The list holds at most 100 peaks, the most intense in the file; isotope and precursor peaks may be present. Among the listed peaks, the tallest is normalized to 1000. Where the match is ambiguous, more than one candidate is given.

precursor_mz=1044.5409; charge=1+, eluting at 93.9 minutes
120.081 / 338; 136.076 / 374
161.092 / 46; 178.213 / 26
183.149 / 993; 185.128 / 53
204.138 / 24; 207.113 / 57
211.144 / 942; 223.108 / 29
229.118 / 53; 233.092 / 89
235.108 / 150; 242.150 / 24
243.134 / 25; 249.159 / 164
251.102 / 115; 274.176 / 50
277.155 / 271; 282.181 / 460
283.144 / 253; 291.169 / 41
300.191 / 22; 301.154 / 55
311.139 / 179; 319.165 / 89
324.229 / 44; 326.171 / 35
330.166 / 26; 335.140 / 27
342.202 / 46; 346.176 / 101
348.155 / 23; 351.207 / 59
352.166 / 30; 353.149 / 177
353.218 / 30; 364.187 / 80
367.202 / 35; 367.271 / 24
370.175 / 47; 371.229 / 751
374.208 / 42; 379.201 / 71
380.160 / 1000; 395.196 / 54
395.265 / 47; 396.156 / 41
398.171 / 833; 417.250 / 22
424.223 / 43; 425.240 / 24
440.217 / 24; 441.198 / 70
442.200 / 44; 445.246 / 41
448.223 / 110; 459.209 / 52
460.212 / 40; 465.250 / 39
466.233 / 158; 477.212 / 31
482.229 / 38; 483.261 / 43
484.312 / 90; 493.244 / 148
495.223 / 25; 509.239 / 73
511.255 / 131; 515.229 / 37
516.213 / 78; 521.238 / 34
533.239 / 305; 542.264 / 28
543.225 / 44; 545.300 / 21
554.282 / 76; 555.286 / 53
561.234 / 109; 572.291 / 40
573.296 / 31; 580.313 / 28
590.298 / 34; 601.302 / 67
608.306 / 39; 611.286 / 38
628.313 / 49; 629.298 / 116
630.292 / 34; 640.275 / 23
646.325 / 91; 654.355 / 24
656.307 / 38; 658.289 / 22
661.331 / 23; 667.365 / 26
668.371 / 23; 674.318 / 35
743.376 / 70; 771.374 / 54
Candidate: YSFYLPIAA (0.99)
PTMs: none; Precursor mass error: +0.8 ppm; Matched intensity: 37%; Bonds covered: 6 of 8; Source protein: Farnesyl pyrophosphate synthase (FDPS, P14324)
Fragment matches: 120.081 immonium F, 136.076 immonium Y, 161.092 y2, 223.108 a2, 251.102 b2, 274.176 y3, 282.181 internal-PIA, 324.229 internal-LPI, 353.218 y4-H2O, 370.175 a3, 371.229 y4, 374.208 internal-YLP, 395.265 internal-LPIA, 398.171 b3, 424.223 internal-FYL, 484.312 y5, 511.255 internal-SFYL, 533.239 a4, 543.225 b4-H2O, 561.234 b4, 646.325 a5, 656.307 b5-H2O, 674.318 b5, 743.376 a6, 771.374 b6

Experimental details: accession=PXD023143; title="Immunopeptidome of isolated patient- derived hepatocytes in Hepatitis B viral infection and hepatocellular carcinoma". The sample was taken from Homo sapiens. Digestion: none; peptides measured without protease treatment. Fragment spectra were generated by HCD and measured on Orbitrap Fusion Lumos.